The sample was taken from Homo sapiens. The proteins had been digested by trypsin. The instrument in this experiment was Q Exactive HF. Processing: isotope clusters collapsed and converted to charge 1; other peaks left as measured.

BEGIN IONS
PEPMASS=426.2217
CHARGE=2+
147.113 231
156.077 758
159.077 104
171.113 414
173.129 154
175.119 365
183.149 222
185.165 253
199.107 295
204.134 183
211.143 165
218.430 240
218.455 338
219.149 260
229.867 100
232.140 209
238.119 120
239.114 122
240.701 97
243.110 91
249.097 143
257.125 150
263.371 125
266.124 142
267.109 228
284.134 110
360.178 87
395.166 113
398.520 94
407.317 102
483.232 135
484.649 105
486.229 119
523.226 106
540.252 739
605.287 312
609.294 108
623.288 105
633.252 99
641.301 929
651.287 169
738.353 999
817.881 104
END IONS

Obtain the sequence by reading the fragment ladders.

For precursor m/z 426.2217 and charge 2+: neutral mass 850.429 Da.

y-ion ladder, read starting at the C-terminus, from H2O plus a proton (19.018):
y1 156.077: +137.059 = H
y2 284.134: +128.057 = Q
y4 483.232: +199.098 = a gap (could be A + Q, in either order)
y5 540.252: +57.020 = G
y6 641.301: +101.049 = T
y7 738.353: +97.052 = P
What remains between the final y ion and the whole peptide (MH+)? 113.08 = L/I

Together the steps give LPTG[199.098]QH, with each open stretch written as its mass. Any L could be I.

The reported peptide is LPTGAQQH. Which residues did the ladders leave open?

AQ accounts for the 199.098 gap (calc. 199.096).
Peptide mass: 850.430 Da (calculated).

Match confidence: confident, 99%
Interpreted peaks: 156.077: y1 | 159.077: int. TG | 171.113: int. PT-CO | 183.149: a2 | 199.107: int. PT | 211.143: b2 | 257.125: int. QQ | 266.124: y2-H2O | 267.109: y2-NH3 | 284.134: y2 | 395.166: y3-NH3 | 483.232: y4 | 523.226: y5-NH3 | 540.252: y5 | 623.288: y6-H2O | 641.301: y6 | 738.353: y7